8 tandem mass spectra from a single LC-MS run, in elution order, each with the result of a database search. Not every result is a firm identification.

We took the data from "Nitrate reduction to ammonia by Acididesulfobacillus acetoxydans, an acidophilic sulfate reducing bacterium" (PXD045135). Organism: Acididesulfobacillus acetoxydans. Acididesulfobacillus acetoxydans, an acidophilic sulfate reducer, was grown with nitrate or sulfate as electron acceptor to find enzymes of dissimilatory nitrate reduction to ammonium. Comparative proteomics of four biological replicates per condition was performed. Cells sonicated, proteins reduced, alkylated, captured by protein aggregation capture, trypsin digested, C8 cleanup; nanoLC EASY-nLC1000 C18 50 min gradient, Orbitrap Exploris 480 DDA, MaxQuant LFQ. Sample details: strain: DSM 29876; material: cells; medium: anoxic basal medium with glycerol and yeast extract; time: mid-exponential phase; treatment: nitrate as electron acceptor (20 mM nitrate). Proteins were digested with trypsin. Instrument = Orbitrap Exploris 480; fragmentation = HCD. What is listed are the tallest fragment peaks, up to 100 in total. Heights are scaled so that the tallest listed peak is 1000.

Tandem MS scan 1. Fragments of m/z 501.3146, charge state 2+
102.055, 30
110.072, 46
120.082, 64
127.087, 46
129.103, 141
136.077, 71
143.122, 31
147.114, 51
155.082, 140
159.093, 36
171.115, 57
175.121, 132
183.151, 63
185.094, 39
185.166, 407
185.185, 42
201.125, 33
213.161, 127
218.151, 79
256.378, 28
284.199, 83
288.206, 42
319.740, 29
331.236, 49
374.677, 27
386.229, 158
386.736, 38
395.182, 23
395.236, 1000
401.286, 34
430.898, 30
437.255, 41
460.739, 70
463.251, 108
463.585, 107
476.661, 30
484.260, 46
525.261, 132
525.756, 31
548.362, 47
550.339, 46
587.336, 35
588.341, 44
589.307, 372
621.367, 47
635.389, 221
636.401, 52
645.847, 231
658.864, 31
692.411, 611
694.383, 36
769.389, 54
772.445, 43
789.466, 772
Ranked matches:
1. LVPGSFILR: very strong, 99%
Modified residues: none
Chemical formula: C48H80N12O11
Taxon: Acididesulfobacillus acetoxydans
Order taken from the database: L1-V2
Peaks accounted for:
y1: 175.12
y2: 288.21
y3: 401.29
y4: 548.36
y5: 635.39
y6: 692.41
y7: 789.47
y7++: 395.24
b2: 213.16
y7-NH3: 772.45
y7-H2O++: 386.23
a2: 185.17
PG-CO internal: 127.09
PG internal: 155.08
Imm-F: 120.08

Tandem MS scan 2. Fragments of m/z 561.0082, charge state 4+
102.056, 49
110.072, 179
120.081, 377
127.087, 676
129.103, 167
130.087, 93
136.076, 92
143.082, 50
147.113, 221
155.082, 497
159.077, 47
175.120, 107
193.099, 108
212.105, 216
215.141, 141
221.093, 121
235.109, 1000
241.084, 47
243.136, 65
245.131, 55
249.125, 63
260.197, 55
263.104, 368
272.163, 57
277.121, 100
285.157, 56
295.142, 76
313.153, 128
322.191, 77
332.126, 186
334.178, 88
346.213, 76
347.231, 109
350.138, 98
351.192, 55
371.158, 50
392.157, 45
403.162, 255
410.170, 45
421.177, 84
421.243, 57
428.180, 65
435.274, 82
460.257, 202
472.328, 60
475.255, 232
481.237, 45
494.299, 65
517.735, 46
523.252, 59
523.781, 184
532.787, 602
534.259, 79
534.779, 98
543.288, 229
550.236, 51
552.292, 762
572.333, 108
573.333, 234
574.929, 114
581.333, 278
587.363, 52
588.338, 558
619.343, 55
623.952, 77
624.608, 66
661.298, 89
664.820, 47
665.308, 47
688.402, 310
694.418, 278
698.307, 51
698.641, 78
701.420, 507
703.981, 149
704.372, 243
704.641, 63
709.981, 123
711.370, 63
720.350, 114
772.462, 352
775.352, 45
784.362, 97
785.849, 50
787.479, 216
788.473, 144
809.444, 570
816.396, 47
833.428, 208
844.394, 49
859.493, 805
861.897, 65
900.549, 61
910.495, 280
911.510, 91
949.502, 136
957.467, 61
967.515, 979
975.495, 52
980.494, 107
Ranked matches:
1. IEEFHQEIHDM[Oxidation]DEHLFR: strong, 90%
Modified residues: oxidation on M11
Chemical formula: C98H141N27O32S
Taxon: Acididesulfobacillus acetoxydans
Order taken from the database: H5-Q6, E7-M11
Peaks accounted for:
y1: 175.12
y2: 322.19
y3: 435.27
y4: 572.33
y5++: 351.19
y6: 816.40
y13++: 861.90
y13+++: 574.93
y14+++: 623.95
y16+++: 709.98
b2: 243.14
b6: 784.36
a2: 215.14
Imm-E: 102.06
Imm-H: 110.07
Imm-F: 120.08
Probably mixed in: DFSAIIEQAK, 2+, precursor 561.30. Ions: y1 147.11, b2 263.10, y3 346.21, b3 350.14, b4 421.18, y4 475.26, b5 534.26, y5 588.34, y6 701.42, y7 772.46, y8 859.49

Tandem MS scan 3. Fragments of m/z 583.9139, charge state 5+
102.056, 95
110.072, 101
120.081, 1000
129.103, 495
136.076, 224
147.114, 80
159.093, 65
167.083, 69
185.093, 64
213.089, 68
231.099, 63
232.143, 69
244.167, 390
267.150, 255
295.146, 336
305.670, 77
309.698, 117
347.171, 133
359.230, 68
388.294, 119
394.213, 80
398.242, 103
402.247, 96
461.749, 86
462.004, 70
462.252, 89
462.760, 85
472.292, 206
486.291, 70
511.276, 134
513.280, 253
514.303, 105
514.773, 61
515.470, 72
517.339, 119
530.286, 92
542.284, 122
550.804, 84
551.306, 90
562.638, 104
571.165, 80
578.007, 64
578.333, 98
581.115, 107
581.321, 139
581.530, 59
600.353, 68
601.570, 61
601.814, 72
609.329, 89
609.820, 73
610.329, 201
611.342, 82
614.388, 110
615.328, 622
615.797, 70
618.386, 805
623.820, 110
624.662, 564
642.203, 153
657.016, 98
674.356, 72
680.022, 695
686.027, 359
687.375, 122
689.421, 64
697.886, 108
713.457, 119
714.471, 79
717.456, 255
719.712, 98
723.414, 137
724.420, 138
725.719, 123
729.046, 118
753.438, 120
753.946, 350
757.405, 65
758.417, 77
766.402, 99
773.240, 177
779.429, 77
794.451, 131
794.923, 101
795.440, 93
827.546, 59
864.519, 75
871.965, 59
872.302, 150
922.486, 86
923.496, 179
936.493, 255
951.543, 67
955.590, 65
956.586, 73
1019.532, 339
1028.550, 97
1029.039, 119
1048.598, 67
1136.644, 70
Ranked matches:
1. RVDKVNAGENYIGDVKDIELGDLVQR: weak, 60%
Peaks accounted for:
y3: 402.25
y6: 687.38
b10++: 542.28
b11++: 623.82
y9-NH3++: 513.28
Imm-E: 102.06
Imm-Y: 136.08
Probably mixed in: RLQDPLAELVKIEPK, 3+, precursor 583.68. Ions: y1 147.11, y2 244.17, y4 486.29, b5 610.33, y5 614.39, y6 713.46, b6 723.41, b7 794.45, b8 923.50

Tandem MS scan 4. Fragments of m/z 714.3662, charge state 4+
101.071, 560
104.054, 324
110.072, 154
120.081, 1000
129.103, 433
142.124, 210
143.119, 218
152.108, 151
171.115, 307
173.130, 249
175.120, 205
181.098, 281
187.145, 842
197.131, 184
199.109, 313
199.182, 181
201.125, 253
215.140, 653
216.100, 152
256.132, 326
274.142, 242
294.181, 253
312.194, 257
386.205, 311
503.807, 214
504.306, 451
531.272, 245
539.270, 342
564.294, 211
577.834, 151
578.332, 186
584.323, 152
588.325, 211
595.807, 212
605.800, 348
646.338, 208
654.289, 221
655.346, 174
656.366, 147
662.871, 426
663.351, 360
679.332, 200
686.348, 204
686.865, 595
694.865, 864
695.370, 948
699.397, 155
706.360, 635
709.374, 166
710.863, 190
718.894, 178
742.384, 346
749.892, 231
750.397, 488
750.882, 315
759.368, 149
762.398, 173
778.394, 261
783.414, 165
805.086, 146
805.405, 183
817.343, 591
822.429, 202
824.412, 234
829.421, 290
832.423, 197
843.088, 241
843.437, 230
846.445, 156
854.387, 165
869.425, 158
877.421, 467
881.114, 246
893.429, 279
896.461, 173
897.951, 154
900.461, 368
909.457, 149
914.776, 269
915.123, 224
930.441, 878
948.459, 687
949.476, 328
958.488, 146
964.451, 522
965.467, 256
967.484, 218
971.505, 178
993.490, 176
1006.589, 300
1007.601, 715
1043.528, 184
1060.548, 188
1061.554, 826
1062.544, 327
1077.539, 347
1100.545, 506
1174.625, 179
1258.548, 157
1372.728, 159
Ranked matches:
1. LTNNGLDKGFFMQPTILADVDNKM[Oxidation]R: moderate, 75%
2. LTNNGLDKGFFM[Oxidation]QPTILADVDNKMR: very weak, 20%
The site of the modification is ambiguous.
Taxon: Acididesulfobacillus acetoxydans
Peaks accounted for under the best match:
y1: 175.12
y4: 564.29
y5: 679.33
y6: 778.39
y7: 893.43
y8: 964.45
y9: 1077.54
y9++: 539.27
y10++: 595.81
y11++: 646.34
y12++: 694.87
y14++: 824.41
y15++: 897.95
b2: 215.14
b10: 1060.55
y7-CH4SO: 829.42
y8-CH4SO: 900.46
y12-CH4SO++: 662.87
y12-NH3++: 686.35
y13-H2O++: 749.89
b2-H2O: 197.13
b9-NH3: 896.46
b10-NH3: 1043.53
a2: 187.15
PTI-H2O internal: 294.18
PTI internal: 312.19
Imm-Q: 101.07
Imm-M: 104.05
Imm-F: 120.08
y12++ isotope: 695.37

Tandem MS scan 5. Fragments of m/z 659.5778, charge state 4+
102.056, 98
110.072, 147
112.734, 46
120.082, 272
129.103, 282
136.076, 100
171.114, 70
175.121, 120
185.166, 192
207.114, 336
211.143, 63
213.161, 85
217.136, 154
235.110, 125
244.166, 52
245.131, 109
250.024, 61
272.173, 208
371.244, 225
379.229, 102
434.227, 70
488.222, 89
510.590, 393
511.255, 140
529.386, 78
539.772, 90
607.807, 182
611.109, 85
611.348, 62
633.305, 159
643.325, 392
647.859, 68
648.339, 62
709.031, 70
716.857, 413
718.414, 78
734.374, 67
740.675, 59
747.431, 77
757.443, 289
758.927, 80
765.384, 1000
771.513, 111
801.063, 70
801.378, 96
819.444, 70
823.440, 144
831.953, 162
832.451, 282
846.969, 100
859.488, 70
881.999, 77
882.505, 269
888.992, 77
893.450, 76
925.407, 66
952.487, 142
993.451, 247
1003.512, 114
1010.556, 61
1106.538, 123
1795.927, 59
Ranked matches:
1. SFTTGHTGFGLPFASWPDRSDVPR: strong, 90%
Modified residues: none
Chemical formula: C120H171N33O35
Taxon: Acididesulfobacillus acetoxydans
Order taken from the database: S1-F2, T3-T7, G8-G10, S15-D21
Peaks accounted for:
y1: 175.12
y2: 272.17
y3: 371.24
y10++: 607.81
y11++: 643.33
y12++: 716.86
y13++: 765.38
y13+++: 510.59
y17++: 952.49
y22+++: 801.06
b2: 235.11
b10: 993.45
b11: 1106.54
b10-H2O++: 488.22
a2: 207.11
GL internal: 171.11
PF-CO internal: 217.14
PF internal: 245.13
Imm-H: 110.07
Imm-F: 120.08

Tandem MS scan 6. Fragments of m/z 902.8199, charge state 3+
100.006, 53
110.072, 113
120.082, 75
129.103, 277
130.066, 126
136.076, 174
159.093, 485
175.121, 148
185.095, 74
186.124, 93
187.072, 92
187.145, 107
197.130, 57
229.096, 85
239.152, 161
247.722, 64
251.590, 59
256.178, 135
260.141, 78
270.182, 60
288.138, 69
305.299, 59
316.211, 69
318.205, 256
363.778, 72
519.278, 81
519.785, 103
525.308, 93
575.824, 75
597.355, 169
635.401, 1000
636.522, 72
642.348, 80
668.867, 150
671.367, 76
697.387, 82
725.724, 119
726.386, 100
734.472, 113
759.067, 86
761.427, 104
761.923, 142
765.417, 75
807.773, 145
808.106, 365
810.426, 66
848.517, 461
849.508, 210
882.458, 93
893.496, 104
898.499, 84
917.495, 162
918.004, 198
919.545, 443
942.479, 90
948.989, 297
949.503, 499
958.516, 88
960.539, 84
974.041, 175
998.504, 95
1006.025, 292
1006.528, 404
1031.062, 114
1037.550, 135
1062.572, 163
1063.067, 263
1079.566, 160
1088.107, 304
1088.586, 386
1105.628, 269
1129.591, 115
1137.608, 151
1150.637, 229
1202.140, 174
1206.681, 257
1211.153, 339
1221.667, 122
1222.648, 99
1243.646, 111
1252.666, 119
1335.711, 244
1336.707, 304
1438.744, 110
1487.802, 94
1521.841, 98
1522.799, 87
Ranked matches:
1. EGVPSIINPYDAHALEEAIRLRDK: strong, 90%
Modified residues: none
Chemical formula: C119H192N34O38
Taxon: Acididesulfobacillus acetoxydans
Order taken from the database: E1-G2, P4-I6, P9-D11, A12-K24
Peaks accounted for:
y13: 1521.84
y13++: 761.43
y16++: 948.99
y17++: 1006.03
y18++: 1062.57
y21++: 1211.15
y21+++: 807.77
b2: 187.07
b8: 810.43
y1-H2O: 129.10
y21-H2O++: 1202.14
b20-H2O++: 1079.57
Imm-H: 110.07
Imm-Y: 136.08
y13++ isotope: 761.92
y21+++ isotope: 808.11
y17++ isotope: 1006.53
y18++ isotope: 1063.07
Probably mixed in: VRPPFPAQSGLWGKPTNINNVETWANVPHILR, 4+, precursor 902.99. Ions: y1 175.12, b2 256.18, b5 597.36, y5 635.40, y6 734.47, b8 893.50, y8 919.55, b10 1037.55, y9 1105.63, b11 1150.64, y10 1206.68, y11 1335.71

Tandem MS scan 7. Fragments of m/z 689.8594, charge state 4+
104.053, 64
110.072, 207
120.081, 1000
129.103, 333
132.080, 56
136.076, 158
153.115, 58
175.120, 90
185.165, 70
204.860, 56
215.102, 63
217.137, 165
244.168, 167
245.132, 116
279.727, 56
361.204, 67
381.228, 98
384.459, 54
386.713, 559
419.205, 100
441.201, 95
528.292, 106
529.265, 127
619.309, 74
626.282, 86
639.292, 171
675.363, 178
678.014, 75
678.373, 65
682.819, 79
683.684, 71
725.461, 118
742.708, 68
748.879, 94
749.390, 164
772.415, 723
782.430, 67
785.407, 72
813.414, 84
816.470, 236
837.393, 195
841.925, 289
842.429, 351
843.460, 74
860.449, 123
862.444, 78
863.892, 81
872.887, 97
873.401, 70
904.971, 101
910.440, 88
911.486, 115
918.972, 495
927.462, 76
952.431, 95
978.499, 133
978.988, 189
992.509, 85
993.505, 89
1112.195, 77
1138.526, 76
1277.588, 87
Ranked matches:
1. KLGQELDLFSLHDEGPGFPFFHPK picked at isotope +1: strong, 90%
Modified residues: none
Chemical formula: C131H187N31O35
Order taken from the database: K1-D13, P16-G17, P23-K24
Peaks accounted for:
y2: 244.17
y3: 381.23
y4: 528.29
y5: 675.36
y6: 772.42
y6++: 386.71
b13++: 748.88
b14++: 813.41
b15++: 841.93
b17++: 918.97
b18++: 992.51
y1-H2O: 129.10
b17-NH3++: 910.44
Imm-H: 110.07
Imm-F: 120.08
b15++ isotope: 842.43

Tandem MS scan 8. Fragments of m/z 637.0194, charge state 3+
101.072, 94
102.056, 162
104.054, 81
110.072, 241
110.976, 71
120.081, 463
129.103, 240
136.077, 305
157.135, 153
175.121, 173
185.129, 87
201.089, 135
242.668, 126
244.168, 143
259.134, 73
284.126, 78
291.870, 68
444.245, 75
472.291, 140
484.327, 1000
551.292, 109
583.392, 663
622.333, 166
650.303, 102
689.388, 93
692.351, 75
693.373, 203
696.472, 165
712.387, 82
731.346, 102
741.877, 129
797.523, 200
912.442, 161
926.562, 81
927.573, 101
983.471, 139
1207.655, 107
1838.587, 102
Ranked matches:
1. FGPYGGAYVAETLVPVLR: strong, 90%
Modified residues: none
Chemical formula: C91H137N21O24
Taxon: Acididesulfobacillus acetoxydans
Order taken from the database: F1-A7, Y8-V9, P15-L17
Peaks accounted for:
y1: 175.12
y4: 484.33
y4++: 242.67
y5: 583.39
y6: 696.47
y7: 797.52
y8: 926.56
b7: 650.30
b9: 912.44
b10: 983.47
AE internal: 201.09
Imm-E: 102.06
Imm-F: 120.08
Imm-Y: 136.08